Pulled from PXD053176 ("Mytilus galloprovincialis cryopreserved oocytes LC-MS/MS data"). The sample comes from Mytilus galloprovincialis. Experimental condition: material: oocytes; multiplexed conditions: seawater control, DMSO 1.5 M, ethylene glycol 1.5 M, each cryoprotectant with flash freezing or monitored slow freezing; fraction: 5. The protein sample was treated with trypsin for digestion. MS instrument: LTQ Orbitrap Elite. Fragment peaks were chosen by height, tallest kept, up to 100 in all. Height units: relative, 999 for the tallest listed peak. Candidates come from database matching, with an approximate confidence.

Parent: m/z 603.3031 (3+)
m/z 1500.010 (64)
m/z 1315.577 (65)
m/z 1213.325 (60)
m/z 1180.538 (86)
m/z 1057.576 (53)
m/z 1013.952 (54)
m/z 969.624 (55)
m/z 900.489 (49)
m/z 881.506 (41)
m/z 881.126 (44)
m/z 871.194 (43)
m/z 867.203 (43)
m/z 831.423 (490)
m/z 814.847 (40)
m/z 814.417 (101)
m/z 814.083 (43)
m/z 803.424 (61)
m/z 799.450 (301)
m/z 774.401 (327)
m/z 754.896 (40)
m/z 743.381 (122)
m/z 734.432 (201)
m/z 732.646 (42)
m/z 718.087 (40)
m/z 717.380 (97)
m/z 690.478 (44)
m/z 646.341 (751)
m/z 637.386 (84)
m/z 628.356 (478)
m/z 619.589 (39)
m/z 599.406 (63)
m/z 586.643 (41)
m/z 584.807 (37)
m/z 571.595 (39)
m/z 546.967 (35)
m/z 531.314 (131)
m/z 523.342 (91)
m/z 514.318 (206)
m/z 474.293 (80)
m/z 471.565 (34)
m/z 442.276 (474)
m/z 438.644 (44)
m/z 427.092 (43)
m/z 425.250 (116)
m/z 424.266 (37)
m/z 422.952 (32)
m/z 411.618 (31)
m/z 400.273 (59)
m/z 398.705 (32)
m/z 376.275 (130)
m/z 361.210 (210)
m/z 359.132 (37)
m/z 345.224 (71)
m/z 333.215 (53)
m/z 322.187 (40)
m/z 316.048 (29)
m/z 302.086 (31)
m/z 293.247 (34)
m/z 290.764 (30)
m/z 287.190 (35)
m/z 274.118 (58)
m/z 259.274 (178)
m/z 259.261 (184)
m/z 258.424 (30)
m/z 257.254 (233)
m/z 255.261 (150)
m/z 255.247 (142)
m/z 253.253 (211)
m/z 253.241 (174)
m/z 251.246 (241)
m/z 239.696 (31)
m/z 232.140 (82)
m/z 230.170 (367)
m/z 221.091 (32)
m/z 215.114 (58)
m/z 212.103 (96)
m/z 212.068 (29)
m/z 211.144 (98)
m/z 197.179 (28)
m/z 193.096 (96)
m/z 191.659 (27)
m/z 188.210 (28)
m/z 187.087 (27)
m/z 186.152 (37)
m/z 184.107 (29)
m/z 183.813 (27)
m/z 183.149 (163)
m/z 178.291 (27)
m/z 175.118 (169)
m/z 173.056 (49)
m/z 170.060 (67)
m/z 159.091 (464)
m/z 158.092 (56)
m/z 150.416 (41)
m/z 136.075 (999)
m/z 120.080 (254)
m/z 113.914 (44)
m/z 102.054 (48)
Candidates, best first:
1) (tmt)-MLGDAGGYADWPIGR (prob. 99%)
Modified residues: a TMT 6/10/11-plex tag on the N-terminus
Molecular formula: C78[13C]4H123N20[15N]O23S
Share of listed intensity explained: 56%
From protein: Arginine kinase (MGAL_10B039074, A0A8B6G3L2)
Measured neutral mass: 1806.887 Da
Residues the ladder does not order: none
Peak annotations: y1+ (175.118); y2+ (232.140); y3+ (345.224); y4+ (442.276); y5+ (628.356); y6+ (743.381); y7+ (814.417); b1+ (361.210); b2+ (474.293); b3+ (531.314); b4+ (646.341); b5+ (717.380); b6+ (774.401); b7+ (831.423); b10+ (1180.538); y1-NH3+ (158.092); y2-NH3+ (215.114); y4-H2O+ (424.266); y4-NH3+ (425.250); y7-H2O++ (398.705); a1+ (333.215); a7+ (803.424); int(GD) (173.056); int(PI-CO) (183.149); int(GY-CO) (193.096); int(PI) (211.144); int(GY) (221.091); imm Y (136.075); imm W (159.091); cleaved tag (230.170)
Probable co-eluting peptide: (tmt)-GINLGDEFPNFK(tmt), charge 3, m/z 603.67; its peaks: y1+ (376.275); b2+ (400.273); b3+ (514.318); y2+ (523.342); y3+ (637.386); b6+ (799.450); y5+ (881.506)